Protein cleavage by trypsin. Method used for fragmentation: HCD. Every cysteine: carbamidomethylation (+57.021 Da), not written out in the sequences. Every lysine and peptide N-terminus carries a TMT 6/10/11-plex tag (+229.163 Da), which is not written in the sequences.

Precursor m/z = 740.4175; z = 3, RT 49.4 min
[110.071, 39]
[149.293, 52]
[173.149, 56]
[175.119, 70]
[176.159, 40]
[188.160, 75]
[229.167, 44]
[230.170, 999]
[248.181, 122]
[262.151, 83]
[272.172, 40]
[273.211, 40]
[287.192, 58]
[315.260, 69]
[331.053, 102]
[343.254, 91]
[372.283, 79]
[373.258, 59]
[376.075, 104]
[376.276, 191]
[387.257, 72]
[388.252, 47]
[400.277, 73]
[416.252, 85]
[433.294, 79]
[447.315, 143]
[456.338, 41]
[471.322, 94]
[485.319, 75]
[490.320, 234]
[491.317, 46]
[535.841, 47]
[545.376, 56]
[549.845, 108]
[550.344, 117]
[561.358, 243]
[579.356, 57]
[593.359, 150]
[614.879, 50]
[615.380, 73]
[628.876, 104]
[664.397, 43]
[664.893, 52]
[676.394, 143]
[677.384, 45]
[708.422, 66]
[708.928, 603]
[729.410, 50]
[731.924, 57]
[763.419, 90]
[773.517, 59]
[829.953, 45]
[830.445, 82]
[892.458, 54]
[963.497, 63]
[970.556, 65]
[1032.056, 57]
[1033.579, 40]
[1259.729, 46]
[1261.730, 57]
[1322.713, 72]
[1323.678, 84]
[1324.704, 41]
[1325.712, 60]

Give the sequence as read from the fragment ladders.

From precursor m/z 740.4175 and charge 3+, the neutral mass comes to 2218.231 Da.

y-ion ladder, read starting at the C-terminus, from H2O plus a proton (19.018):
y1 376.276: +357.258 = K(+229.16)
y2 433.294: +57.018 = G
y3 490.320: +57.026 = G
y4 561.358: +71.038 = A
y5 676.394: +115.036 = D
y6 763.419: +87.025 = S
y7 892.458: +129.039 = E
y8 963.497: +71.039 = A
Remainder from the last y ion to MH+: 1255.74 = an unresolved gap

Reading from the N-terminal end, the b series starts at a proton (1.007):
b1 416.252: +415.245 = W with the terminal +229.16
b2 773.517: +357.265 = K(+229.16)

Joining the ladders at b 773.517 and y 963.497: 483.23 = an unresolved gap

Result: WK[483.23]AESDAGGK, incomplete where a mass is shown.

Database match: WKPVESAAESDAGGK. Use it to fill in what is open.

- PVESA: calculated 483.233, observed 483.23
The whole peptide comes to 2218.220 Da, against 2218.231 measured.

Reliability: 99%
Ions assigned: 230.170 -> tag ion | 561.358 -> y4 | 490.320 -> y3 | 376.276 -> y1 | 593.359 -> b6++ | 676.394 -> y5 | 550.344 -> b5++ 13C | 549.845 -> b5++ | 628.876 -> b7++ | 763.419 -> y6 | 416.252 -> b1 | 433.294 -> y2 | 485.319 -> b4++ | 387.257 -> b2++ | 963.497 -> y8 | 773.517 -> b2 | 892.458 -> y7 | 664.893 -> b8++ 13C | 388.252 -> a1 | 829.953 -> b11++ | 664.397 -> b8++